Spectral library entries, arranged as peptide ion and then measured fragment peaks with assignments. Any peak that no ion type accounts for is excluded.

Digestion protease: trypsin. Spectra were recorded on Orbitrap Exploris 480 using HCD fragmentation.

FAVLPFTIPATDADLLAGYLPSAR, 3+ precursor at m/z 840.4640
```text
120.082 <3.7> (Imm-F)
136.077 <3.4> (Imm-Y)
175.121 <3.8> (y1)
191.119 <2.1> (a2)
219.114 <19.2> (b2)
245.131 <3.4> (internal-PF)
302.100 <2.0> (internal-DAD)
318.183 <36.8> (b3)
328.167 <5.5> (internal-PFT-H2O)
346.178 <6.9> (internal-PFT)
385.176 <6.7> (internal-PATD)
403.151 <3.3> (internal-TDAD)
403.273 <5.4> (a4)
413.213 <6.3> (y4-NH3)
430.243 <38.0> (y4)
431.264 <18.2> (b4)
456.211 <3.6> (internal-PATDA)
459.263 <5.6> (internal-LPFT)
543.328 <17.8> (y5)
571.239 <43.2> (internal-PATDAD)
706.392 <20.0> (y6)
758.422 <4.8> (b7-H2O)
763.414 <100.0> (y7)
776.439 <12.9> (b7)
815.930 <2.6> (y16^2)
816.434 <3.6> (y8-H2O)
834.452 <75.6> (y8)
871.509 <11.7> (b8-H2O)
889.525 <26.8> (b8)
947.537 <24.4> (y9)
1175.644 <2.6> (y11)
1255.677 <4.6> (b12-H2O)
1459.748 <13.3> (b14)
1572.842 <2.9> (b15)
```
Match probability: 99%

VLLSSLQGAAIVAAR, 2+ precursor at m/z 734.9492
```text
101.071 <4.3> (Imm-Q)
173.130 <7.3> (internal-LS-CO)
175.121 <14.9> (y1)
185.166 <35.4> (a2)
201.125 <12.1> (internal-LS)
213.161 <68.8> (b2)
227.177 <5.9> (internal-LL)
242.151 <4.5> (internal-LQ)
270.147 <13.2> (internal-LSS-H2O)
288.159 <4.2> (internal-LSS)
317.194 <10.2> (y3)
326.244 <14.4> (b3)
395.267 <6.8> (b4-H2O)
413.280 <6.3> (b4)
416.269 <12.7> (y4)
428.760 <4.6> (y9^2)
482.300 <12.4> (b5-H2O)
500.312 <6.5> (b5)
529.347 <11.1> (y5)
595.384 <4.1> (b6-H2O)
600.387 <22.9> (y6)
613.398 <4.1> (b6)
671.427 <13.1> (y7)
728.446 <100.0> (y8)
856.506 <99.9> (y9)
969.592 <42.4> (y10)
1056.624 <44.4> (y11)
1126.635 <3.9> (y12-NH3)
1143.656 <77.3> (y12)
1256.743 <28.6> (y13)
```
Match probability: 99%

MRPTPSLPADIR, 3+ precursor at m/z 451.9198
```text
141.103 <9.5> (internal-PA-CO)
169.098 <9.5> (internal-PA)
175.121 <10.3> (y1)
286.167 <38.9> (y5^2)
288.145 <7.4> (b2)
288.205 <61.8> (y2)
403.233 <8.6> (y3)
474.271 <17.5> (y4)
486.258 <10.4> (b4)
571.323 <100.0> (y5)
642.341 <11.1> (a6)
652.329 <37.9> (b6-H2O)
670.342 <52.2> (b6)
755.428 <31.5> (a7)
783.412 <26.9> (b7)
```
Match probability: 99%